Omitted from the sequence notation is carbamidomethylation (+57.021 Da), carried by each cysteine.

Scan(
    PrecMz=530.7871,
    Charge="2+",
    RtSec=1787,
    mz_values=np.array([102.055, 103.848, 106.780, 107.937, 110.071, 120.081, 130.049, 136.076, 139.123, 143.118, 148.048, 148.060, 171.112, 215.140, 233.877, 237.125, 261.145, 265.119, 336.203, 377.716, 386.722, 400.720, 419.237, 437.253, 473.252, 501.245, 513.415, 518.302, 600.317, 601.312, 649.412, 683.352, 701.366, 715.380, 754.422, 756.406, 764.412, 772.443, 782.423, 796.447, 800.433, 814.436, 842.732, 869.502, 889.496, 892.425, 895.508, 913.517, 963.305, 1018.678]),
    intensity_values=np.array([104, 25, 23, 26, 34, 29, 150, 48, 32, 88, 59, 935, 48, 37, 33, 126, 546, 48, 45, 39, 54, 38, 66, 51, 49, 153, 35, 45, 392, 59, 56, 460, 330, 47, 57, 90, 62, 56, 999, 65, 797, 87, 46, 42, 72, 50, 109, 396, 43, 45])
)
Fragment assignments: 148.060: y1 +E, 261.145: y2 +L, 265.119: b2 +TY, 501.245: b4 +VH, 600.317: b5 +V, 701.366: b6 +T, 800.433: b7 +V, 400.720: b7^2, 913.517: b8 +L, 130.049: y1-H2O, 683.352: b6-H2O, 782.423: b7-H2O, 895.508: b8-H2O, 237.125: a2, 473.252: a4, 336.203: internal-VHV, 437.253: internal-VHVT, 102.055: E immonium, 110.071: H immonium, 136.076: Y immonium
Peptide: TYVHVTVLE
ID confidence: 99%
Mods: none; Formula: C49H77N11O15; Calculated monoisotopic mass: 1059.5601 Da; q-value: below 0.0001; Observed mass: 1059.560 Da; Residues the ladder does not order: T1-Y2, V3-H4

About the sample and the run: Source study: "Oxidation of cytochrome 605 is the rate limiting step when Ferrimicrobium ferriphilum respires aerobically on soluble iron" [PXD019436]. The sample was prepared from Ferrimicrobium acidiphilum DSM 19497. The sample: strain: DSM 19497; material: cells. enzyme=trypsin. The peptide ions were fragmented by HCD; the mass spectrometer was Orbitrap Fusion.